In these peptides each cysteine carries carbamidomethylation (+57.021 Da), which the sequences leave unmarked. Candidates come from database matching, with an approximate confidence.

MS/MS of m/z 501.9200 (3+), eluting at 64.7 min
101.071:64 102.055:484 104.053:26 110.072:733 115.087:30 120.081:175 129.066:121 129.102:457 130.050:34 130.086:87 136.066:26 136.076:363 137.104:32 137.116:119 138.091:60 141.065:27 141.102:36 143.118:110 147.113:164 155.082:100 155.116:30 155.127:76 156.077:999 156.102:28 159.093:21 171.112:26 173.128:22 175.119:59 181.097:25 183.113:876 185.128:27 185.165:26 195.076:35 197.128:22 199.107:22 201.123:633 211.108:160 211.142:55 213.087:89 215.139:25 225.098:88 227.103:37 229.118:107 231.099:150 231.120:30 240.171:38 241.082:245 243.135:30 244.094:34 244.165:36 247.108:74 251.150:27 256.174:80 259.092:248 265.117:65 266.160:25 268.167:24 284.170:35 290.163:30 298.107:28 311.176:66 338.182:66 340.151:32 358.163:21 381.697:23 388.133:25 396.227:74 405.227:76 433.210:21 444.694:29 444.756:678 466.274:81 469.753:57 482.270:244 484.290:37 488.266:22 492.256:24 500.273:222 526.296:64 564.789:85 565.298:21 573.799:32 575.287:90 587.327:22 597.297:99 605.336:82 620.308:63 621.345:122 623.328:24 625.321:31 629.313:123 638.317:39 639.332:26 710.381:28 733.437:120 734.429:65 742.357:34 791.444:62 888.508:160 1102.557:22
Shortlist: {"EVEEEPGIHSLKH": 0.99}
Molecular formula: C65H102N18O23 | Theoretical neutral mass: 1502.7365 Da | Precursor error: +1.1 ppm | Share of listed intensity explained: 58% | Cleavages seen: 9 of 12 | Precursor neutral mass: 1502.738 Da | Residues the ladder does not order: E1-V2, S10-L11
What each peak is: 156.08 y1 | 284.17 y2 | 484.29 y4 | 621.35 y5 | 311.18 y5^2 | 734.43 y6 | 791.44 y7 | 396.23 y7^2 | 888.51 y8 | 444.76 y8^2 | 573.80 y10^2 | 638.32 y11^2 | 229.12 b2 | 358.16 b3 | 266.16 y2-18 | 466.27 y4-18 | 500.27 y9-18^2 | 564.79 y10-18^2 | 629.31 y11-18^2 | 211.11 b2-18 | 340.15 b3-18 | 102.06 a1 | 201.12 a2 | 143.12 internal GI-28 | 155.08 internal PG | 171.11 internal GI | 199.11 internal EP-28 | 225.10 internal HS | 227.10 internal EP | 231.10 internal EE-28 | 241.08 internal EE-18 | 251.15 internal IH | 259.09 internal EE | 268.17 internal PGI | 338.18 internal IHS | 388.13 internal EEE | 405.23 internal PGIH | 492.26 internal PGIHS | 605.34 internal PGIHSL | 110.07 imm. H

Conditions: This one is from Homo sapiens. Sample details: material: formalin-fixed paraffin-embedded tumor tissue; clinical group: diffuse large B-cell lymphoma; mixed: patient tumor and super-SILAC cell line standard; extract: tryptic peptides, strong anion exchange fractionation. Ions fragmented via HCD.